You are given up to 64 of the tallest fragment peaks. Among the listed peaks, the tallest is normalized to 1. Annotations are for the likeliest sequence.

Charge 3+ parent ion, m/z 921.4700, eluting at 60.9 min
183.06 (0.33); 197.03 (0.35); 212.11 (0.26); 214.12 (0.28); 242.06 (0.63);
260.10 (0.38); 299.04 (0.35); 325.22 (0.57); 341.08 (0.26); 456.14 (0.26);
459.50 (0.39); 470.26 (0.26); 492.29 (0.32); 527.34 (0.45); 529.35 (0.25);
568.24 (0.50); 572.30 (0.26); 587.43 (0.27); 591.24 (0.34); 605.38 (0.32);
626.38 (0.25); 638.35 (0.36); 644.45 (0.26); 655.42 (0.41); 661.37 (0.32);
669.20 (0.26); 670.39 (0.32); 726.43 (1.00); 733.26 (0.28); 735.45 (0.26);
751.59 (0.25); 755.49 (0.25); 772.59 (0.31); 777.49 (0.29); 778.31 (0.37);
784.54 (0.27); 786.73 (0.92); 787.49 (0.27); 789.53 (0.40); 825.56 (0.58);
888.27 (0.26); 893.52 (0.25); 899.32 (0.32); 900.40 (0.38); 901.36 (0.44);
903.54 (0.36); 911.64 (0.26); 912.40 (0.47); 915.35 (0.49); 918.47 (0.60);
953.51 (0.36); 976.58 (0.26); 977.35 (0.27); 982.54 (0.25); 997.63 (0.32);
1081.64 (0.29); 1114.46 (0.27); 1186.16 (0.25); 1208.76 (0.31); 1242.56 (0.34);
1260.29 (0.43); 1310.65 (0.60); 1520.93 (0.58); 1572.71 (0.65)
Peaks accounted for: y4 (527.34) | y5 (655.42) | y6 (726.43) | y7 (825.56) | y8 (953.51) | y9 (1081.64) | y10++ (605.38) | y11 (1310.65) | y13 (1520.93) | b2 (212.11) | b3 (299.04) | b6 (661.37) | b7 (789.53) | b8 (918.47) | b10 (1114.46) | b11 (1242.56) | b12++ (670.39) | b14++ (777.49) | b6-NH3 (644.45) | b8-H2O (900.40)
Best candidate: NPSTNFQEPVQPLTQQQVAQMQLK(+8.01) (0.98)
Mods: a heavy SILAC label on K24
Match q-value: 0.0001
Species: Homo sapiens
Order taken from the database: N1-P2, T4-F6, P9-V10, M21-K24

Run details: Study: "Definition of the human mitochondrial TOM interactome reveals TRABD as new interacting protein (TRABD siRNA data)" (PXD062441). Organism: Homo sapiens. Experimental condition: strain: HEK293 Flp-In T-REx; material: whole cell lysate; medium: SILAC DMEM high glucose with 10% dialyzed FBS; time: 72 h after siRNA transfection; silac mix: TRABD siRNA versus non-targeting siRNA. For digestion, trypsin was used. MS/MS on Orbitrap Ascend, fragmentation by HCD. Fragment tolerance: 0.5 m/z.